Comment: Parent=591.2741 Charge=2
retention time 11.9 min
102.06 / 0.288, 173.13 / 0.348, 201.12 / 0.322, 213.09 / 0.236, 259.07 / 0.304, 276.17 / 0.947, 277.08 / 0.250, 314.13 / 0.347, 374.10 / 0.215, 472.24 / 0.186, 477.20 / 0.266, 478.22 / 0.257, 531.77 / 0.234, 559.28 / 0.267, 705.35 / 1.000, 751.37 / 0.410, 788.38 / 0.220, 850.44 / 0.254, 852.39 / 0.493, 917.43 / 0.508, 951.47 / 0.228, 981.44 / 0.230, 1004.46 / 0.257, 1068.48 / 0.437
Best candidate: LSEM(ox)INSDTR (confidence 99%)
Formula: C46H80N14O20S; Calculated mass: 1180.5394 Da; Error: -4.9 ppm; Intensity explained: 67%; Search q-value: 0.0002; Protein: Type I-B CRISPR-associated protein Cas8b/Csh1 (CPZ25_013985, A0A4P9CAB0); Protein's organism: Eubacterium maltosivorans
Explained peaks:
102.06 / 0.288 [immonium E], 173.13 / 0.348 [a2], 201.12 / 0.322 [b2], 213.09 / 0.236 [?], 259.07 / 0.304 [int EM(ox)-18], 276.17 / 0.947 [y2], 277.08 / 0.250 [int EM(ox)], 314.13 / 0.347 [?], 374.10 / 0.215 [?], 472.24 / 0.186 [?], 477.20 / 0.266 [b4], 478.22 / 0.257 [y4], 531.77 / 0.234 [?], 559.28 / 0.267 [parent-64^2], 705.35 / 1.000 [y6], 751.37 / 0.410 [?], 788.38 / 0.220 [?], 850.44 / 0.254 [?], 852.39 / 0.493 [y7], 917.43 / 0.508 [y8-64], 951.47 / 0.228 [?], 981.44 / 0.230 [y8], 1004.46 / 0.257 [y9-64], 1068.48 / 0.437 [?]

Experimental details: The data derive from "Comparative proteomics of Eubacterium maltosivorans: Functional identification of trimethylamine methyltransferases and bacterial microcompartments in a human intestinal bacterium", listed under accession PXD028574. In terms of species, the sample is from Eubacterium maltosivorans. Experimental condition: material: cells; medium: basal medium with 2.5 g/L peptone and 2.5 g/L yeast extract; time: late exponential phase. Protein cleavage by trypsin. Measured on Orbitrap Exploris 480 (HCD).